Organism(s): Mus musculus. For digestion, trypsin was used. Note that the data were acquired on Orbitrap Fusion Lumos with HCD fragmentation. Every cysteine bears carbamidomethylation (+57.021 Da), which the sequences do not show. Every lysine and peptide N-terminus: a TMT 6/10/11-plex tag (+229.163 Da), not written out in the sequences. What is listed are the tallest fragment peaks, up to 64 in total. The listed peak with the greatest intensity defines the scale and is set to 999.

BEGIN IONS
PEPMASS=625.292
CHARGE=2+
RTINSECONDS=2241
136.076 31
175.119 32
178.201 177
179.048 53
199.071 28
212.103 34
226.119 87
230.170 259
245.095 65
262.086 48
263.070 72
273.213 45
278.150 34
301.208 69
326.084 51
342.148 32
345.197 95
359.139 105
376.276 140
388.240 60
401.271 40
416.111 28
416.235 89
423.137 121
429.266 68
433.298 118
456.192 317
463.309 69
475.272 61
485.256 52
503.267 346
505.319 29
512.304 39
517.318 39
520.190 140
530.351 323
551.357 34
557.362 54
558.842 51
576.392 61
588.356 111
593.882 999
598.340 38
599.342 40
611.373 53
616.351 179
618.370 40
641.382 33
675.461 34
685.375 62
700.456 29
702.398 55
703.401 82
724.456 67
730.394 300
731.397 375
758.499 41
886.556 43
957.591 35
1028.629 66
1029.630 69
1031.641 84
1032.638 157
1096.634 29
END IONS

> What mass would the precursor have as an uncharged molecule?
Evaluating 2 × (m/z − 1.00728) gives 1248.569 Da.

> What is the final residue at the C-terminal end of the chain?
The residue is cysteine (C).

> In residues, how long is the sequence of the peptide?
A total of 9 residues.

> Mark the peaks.
179.05,y1
326.08,y2
423.14,y3
520.19,y4
345.20,b1
416.24,b2
503.27,b3
616.35,b4
730.39,b5
262.09,y2-CH4SO
359.14,y3-CH4SO
456.19,y4-CH4SO
485.26,b3-H2O
598.34,b4-H2O
388.24,a2
475.27,a3
588.36,a4
702.40,a5
342.15,int(PPM[Oxidation])
230.17,cleaved tag

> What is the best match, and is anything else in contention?
DASINPPM[Oxidation]C (confidence 0.99)

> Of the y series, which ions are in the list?
y1, y2, y3 and y4.

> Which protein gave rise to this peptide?
Carboxylesterase 3A (Ces3a, Q63880), residues 92 to 100 (not unique: other genes encoding it, 1).

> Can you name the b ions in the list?
b1, b2, b3, b4 and b5.

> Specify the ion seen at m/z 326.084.
m/z 326.084 = y2; the last 2 residues (MC), charge 1+.